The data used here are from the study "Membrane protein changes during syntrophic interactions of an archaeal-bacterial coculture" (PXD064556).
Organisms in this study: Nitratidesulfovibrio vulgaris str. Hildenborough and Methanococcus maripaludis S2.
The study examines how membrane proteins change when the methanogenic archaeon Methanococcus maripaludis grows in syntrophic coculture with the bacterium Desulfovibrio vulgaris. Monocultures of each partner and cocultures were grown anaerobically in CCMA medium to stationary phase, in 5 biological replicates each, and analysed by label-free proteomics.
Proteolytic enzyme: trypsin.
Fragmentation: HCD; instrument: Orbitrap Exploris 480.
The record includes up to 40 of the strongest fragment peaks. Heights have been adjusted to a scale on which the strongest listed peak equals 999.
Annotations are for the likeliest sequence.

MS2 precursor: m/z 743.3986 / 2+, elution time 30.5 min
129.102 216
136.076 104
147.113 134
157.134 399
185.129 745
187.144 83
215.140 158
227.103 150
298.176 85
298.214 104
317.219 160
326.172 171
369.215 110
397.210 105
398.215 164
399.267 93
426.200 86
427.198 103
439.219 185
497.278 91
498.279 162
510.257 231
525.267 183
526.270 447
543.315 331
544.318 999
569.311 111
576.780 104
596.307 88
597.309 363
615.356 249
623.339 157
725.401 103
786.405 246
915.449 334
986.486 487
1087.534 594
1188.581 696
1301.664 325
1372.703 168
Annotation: 147.113 -> y_1 +K, 439.219 -> y_3 +YE, 510.257 -> y_4 +A, 623.339 -> y_5 +L, 786.405 -> y_6 +Y, 915.449 -> y_7 +E, 986.486 -> y_8 +A, 1087.534 -> y_9 +T, 1188.581 -> y_10 +T, 1301.664 -> y_11 +L, 1372.703 -> y_12 +A, 185.129 -> b_2 +IA, 298.214 -> b_3 +L, 129.102 -> y_1-H2O, 157.134 -> a_2, 187.144 -> internal LT-CO, 215.140 -> internal LT, 136.076 -> immonium Y
Proposed peptide: IALTTAEYLAYEK
Reliability: very high, 99%
Chemical formula: C69H108N14O22; Mass error: +4.3 ppm; Backbone bonds with an ion: 11 of 12; Source protein: A-type ATP synthase subunit B (atpB, Q6LYE6); Taxon: Methanococcus maripaludis; Observed mass: 1484.783 Da